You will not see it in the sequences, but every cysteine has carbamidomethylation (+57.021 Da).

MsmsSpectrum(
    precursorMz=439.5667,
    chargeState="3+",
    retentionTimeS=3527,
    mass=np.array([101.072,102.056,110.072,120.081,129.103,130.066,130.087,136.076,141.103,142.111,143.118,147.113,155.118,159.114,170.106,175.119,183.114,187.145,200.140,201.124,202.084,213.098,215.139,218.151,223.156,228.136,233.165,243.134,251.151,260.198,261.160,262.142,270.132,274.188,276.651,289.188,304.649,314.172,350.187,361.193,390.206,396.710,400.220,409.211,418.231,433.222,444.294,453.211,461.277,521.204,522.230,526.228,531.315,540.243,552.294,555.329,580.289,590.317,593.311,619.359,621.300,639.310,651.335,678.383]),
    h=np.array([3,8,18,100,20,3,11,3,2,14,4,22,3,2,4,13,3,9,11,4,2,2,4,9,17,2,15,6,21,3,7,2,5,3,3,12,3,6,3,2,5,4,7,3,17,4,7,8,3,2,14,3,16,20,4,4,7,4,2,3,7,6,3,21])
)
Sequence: HISDSVFLEAAK (99%)
PTMs: none | Chemical formula: C59H93N15O19 | Theoretical neutral mass: 1315.6772 Da | Order taken from the database: S3-D4
Fragment annotation:
| m/z | ion |
|---|---|
| 120.081 | immonium F |
| 147.113 | y(1) |
| 678.383 | y(6) |
| 251.151 | b(2) |
| 540.243 | b(5) |
| 129.103 | y(1)-H2O |
| 110.072 | immonium H |
| 223.156 | a(2) |
| 418.231 | y(4) |
| 531.315 | y(5) |
| 233.165 | internal FL-CO |
| 522.230 | b(5)-H2O |
| 289.188 | y(3) |
| 130.087 | y(1)-NH3 |
| 200.140 | y(2)-H2O |
| 218.151 | y(2) |
| 102.056 | immonium E |
| 453.211 | b(4) |
| 261.160 | internal FL |
| 400.220 | y(4)-H2O |
| 621.300 | b(6)-H2O |
| 639.310 | b(6) |
| 243.134 | internal LE |
| 314.172 | internal LEA |
| 390.206 | internal FLE |
| 215.139 | internal LE-CO |
| 201.124 | y(2)-NH3 |
| 590.317 | y(11)²⁺ |

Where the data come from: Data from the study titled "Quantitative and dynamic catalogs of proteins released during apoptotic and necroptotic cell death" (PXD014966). organism=Homo sapiens. Sample conditions: time: 7 h; method: label-free. The peptides come from proteins digested with trypsin. For these spectra the fragmentation method was HCD.